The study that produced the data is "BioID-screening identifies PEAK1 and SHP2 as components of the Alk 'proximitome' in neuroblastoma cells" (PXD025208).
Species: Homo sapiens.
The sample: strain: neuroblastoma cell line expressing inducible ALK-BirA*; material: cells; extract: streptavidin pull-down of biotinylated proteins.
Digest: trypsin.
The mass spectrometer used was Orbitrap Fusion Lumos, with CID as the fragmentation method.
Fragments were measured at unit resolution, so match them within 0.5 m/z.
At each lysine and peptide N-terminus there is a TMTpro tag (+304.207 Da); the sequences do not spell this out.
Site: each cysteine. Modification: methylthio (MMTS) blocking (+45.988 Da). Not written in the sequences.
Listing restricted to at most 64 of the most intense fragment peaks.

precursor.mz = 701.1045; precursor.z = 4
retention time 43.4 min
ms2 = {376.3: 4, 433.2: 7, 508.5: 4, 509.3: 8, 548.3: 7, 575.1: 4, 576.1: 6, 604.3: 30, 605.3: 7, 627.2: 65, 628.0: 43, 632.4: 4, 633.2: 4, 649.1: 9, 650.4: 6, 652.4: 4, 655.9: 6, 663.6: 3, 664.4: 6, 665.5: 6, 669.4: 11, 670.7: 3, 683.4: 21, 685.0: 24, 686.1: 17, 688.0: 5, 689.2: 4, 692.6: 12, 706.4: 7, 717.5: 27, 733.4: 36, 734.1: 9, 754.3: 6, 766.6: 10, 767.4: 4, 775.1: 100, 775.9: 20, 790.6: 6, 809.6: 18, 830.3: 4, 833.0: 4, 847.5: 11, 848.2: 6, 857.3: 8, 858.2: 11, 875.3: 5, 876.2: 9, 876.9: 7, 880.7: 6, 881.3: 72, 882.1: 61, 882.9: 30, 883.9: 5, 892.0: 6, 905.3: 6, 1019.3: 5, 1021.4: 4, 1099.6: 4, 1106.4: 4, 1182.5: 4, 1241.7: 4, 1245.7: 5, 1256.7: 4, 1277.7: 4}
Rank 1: QASDKDDRPFQGEDVENSR
Match confidence: 0.99
PTMs: only the fixed ones | Precursor error: +0.6 ppm | Matched intensity: 42% | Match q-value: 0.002 | Organism: Homo sapiens | Residues whose order the peaks leave open: A2-D4, K5-D6, P9-Q11, G12-D14, V15-E16, S18-R19
Fragment matches: 376.3 y3 | 433.2 b1 | 604.3 y5 | 605.3 y5+i | 627.2 b6(2+) or b11-H2O(3+) | 685.0 b7(2+) | 706.4 b4 | 717.5 y12(2+) | 733.4 b14(3+) | 775.1 y13(2+) | 809.6 b16(3+) | 830.3 y7-H2O | 847.5 b17(3+) | 876.2 b10-H2O(2+) | 905.3 y8 | 1099.6 b14(2+) | 1277.7 y11